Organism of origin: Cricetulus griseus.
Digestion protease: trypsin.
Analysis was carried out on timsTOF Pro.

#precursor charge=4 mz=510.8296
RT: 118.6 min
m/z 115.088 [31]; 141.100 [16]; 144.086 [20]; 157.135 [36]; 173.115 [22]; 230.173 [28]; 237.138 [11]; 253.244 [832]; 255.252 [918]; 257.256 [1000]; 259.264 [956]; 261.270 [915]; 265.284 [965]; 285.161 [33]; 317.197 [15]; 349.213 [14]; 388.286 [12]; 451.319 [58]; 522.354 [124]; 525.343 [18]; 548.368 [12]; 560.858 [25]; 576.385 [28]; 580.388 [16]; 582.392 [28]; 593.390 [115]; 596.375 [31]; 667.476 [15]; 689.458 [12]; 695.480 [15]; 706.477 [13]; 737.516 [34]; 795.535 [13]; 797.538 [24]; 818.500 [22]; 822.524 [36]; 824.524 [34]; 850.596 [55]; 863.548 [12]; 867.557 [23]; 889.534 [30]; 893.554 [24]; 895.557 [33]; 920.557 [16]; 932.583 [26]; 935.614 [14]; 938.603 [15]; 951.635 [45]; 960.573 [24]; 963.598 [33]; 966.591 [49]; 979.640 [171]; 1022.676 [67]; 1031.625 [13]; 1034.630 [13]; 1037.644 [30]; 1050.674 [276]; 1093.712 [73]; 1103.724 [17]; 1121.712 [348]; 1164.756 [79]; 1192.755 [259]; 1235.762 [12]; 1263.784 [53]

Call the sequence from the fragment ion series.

The precursor, m/z 510.8296 with charge state 4+, has neutral mass 2039.289 Da.

In the y series, reading runs from the C-terminus and begins at water plus a proton (19.018):
y1 451.319: +432.301 = K(+304.21)
y2 522.354: +71.035 = A
y3 593.390: +71.036 = A
y4 706.477: +113.087 = L/I
End of the y ladder to MH+: 1333.82 = a gap (residues unknown)

b ladder from the N-terminus, baseline proton = 1.007:
b1 737.516: +736.509 = K(+304.21) with the terminal +304.21
b2 850.596: +113.080 = L/I
b3 979.640: +129.044 = E
b4 1050.674: +71.034 = A
b5 1121.712: +71.038 = A
b6 1192.755: +71.043 = A
b7 1263.784: +71.029 = A

Joining the ladders at b 1263.784 and y 706.477: 71.04 = A

Peptide match [+304.2071]-K[+304.2071]LEAAAAALAAK[+304.2071]; calc. mass 2039.292 Da. These steps cannot tell L from I.

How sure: 99%
Fragment ions: 1121.71 (b5) | 1050.67 (b4) | 1192.76 (b6) | 979.64 (b3) | 522.35 (y2) | 593.39 (y3) | 1164.76 (a6) | 1093.71 (a5) | 1022.68 (a4) | 451.32 (y1) | 850.60 (b2) | 1263.78 (b7) | 951.64 (a3) | 737.52 (b1) | 706.48 (y4)